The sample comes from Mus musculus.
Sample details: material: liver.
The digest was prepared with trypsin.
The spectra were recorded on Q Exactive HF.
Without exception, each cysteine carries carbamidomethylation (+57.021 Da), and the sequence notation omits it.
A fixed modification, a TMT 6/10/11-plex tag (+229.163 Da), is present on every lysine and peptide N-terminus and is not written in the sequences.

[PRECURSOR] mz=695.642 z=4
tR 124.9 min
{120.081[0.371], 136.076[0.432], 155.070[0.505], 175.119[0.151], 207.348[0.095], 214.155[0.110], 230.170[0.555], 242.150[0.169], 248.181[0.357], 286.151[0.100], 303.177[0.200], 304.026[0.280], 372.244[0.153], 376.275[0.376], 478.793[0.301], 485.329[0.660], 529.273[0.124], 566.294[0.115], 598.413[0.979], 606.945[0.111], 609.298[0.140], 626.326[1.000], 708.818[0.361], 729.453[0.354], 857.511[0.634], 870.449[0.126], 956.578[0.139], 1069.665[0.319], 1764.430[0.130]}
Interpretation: AALIMQVLQLTADQIAMLPPEQR
Probability: 99%
Calculated monoisotopic mass: 2778.5339 Da | Matched intensity: 63% | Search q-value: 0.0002 | Observed mass: 2778.539 Da | Residues the ladder does not order: A1-A2, Q9-A16, M17-L18, P20-E21
Labelled peaks: 626.326 (y5+) | 598.413 (b4+) | 485.329 (b3+) | 857.511 (b6+) | 230.170 (cleaved tag) | 729.453 (b5+) | 1069.665 (b8+) | 303.177 (y2+) | 242.150 (internal LQ) | 372.244 (b2+) | 175.119 (y1+) | 609.298 (y5-NH3+) | 956.578 (b7+) | 870.449 (y7+) | 529.273 (y4+) | 214.155 (internal LQ-CO) | 286.151 (y2-NH3+)